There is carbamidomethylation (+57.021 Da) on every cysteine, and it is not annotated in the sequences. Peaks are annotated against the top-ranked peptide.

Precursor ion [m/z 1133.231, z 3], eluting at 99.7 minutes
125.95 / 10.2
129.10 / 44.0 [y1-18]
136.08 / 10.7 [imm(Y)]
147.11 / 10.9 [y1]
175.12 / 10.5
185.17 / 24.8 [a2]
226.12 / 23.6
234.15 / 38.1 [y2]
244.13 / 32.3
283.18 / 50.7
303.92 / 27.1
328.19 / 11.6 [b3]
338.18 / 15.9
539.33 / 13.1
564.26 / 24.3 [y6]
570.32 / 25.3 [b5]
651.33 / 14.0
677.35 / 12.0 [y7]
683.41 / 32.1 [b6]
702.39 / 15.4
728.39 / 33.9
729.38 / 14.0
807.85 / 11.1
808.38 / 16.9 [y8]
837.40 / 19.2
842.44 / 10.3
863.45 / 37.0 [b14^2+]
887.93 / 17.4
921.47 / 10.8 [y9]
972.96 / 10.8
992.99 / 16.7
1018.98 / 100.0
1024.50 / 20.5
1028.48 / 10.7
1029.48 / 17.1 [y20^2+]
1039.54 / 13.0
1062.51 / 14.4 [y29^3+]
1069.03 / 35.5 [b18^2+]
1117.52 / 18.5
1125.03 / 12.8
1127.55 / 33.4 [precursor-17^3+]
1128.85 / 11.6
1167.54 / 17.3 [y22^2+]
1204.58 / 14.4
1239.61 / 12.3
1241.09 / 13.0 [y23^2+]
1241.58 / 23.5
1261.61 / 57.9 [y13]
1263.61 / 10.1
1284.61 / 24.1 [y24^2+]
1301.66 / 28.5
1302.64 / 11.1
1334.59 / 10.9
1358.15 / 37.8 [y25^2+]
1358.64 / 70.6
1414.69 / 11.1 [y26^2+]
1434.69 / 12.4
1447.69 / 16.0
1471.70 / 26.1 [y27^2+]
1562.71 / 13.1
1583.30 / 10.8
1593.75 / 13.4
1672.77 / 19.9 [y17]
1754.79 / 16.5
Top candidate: LVDKNIFSFYLNRDPEGQPGGELMLGGTDSK
Confidence: 0.99
PTMs: none | Chemical formula: C150H233N39O49S | Explained intensity: 43% | Bonds covered: 17 of 30

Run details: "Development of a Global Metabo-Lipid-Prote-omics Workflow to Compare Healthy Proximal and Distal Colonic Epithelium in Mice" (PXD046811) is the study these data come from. Species sampled: Mus musculus. Sample details: genotype: wild type; health: healthy. The protein sample was treated with trypsin for digestion. Mass spectrometer Q Exactive HF-X, fragmentation HCD.